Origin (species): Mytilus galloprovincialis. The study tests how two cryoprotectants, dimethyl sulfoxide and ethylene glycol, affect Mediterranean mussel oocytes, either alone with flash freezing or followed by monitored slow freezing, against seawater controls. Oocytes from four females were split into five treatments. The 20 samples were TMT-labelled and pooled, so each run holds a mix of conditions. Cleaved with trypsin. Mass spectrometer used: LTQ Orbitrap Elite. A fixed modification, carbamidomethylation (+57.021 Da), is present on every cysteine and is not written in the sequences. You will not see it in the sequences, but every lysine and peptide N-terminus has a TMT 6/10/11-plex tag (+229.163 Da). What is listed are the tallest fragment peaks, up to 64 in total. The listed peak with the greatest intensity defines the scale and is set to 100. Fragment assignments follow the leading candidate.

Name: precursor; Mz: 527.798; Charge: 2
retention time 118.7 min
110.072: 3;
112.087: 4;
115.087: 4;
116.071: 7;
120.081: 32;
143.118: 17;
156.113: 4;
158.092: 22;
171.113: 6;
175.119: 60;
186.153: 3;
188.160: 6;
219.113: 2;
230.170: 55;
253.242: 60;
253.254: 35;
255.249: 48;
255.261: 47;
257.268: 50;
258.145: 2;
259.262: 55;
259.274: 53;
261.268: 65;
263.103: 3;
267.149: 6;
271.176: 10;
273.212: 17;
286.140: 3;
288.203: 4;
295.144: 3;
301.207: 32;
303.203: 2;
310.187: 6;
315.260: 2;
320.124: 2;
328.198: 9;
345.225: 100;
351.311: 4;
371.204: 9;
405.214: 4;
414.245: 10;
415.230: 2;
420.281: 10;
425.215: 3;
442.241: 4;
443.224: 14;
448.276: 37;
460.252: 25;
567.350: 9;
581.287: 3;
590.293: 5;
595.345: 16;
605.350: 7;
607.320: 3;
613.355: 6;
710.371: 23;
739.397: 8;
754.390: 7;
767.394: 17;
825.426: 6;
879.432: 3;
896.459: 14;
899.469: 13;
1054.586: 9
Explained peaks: y1 at 175.119, y2 at 288.203, y3 at 345.225, y4 at 460.252, y5 at 607.320, y6 at 754.390, b1 at 301.207, b2 at 448.276, b3 at 595.345, b4 at 710.371, b5 at 767.394, y1-NH3 at 158.092, y2-NH3 at 271.176, y3-NH3 at 328.198, y4-H2O at 442.241, y4-NH3 at 443.224, y5-NH3 at 590.293, a1 at 273.212, a2 at 420.281, a3 at 567.350, a5 at 739.397, precursor at 1054.586, internal GL-CO at 143.118, internal GL at 171.113, internal FN(deam) at 263.103, internal FF-CO at 267.149, internal N(deam)GL at 286.140, internal FF at 295.144, internal FN(deam)G at 320.124, Imm-R-NH3 at 112.087, Imm-F at 120.081, cleaved tag at 230.170
Best candidate: AFFN(deam)GLR
Estimated confidence: confident, 99%
Monoisotopic mass: 1053.5810 Da; Matched intensity: 51%; Bond coverage: 6 of 6; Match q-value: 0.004; Observed mass: 1053.581 Da